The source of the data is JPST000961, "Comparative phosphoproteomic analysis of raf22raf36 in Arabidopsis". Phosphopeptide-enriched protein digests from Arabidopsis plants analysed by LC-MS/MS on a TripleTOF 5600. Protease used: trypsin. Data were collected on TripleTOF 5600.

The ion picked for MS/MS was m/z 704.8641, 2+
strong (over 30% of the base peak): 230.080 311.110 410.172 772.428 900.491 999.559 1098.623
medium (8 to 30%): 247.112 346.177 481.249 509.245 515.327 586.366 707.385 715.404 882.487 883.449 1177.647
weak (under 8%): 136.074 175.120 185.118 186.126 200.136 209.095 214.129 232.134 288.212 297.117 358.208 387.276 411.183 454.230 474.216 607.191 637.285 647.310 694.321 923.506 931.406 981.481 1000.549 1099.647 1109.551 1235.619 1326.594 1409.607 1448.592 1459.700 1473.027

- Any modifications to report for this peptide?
  Yes. Reportable: oxidation on M2.

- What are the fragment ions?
  175.120 -> y1, 387.276 -> y3, 515.327 -> y5, 586.366 -> y6, 715.404 -> y7, 358.208 -> y7++, 772.428 -> y8, 900.491 -> y9, 999.559 -> y10, 1098.623 -> y11, 311.110 -> b2, 410.172 -> b3, 509.245 -> b4, 694.321 -> b6, 882.487 -> y9-H2O, 883.449 -> y9-NH3, 346.177 -> b3-CH4SO, 481.249 -> a4, 247.112 -> internal M(+15.99)V, 136.074 -> immonium Y

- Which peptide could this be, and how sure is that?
  YM(+15.99)VVQGEAGAVIR
Estimated probability: 0.99
Also possible: none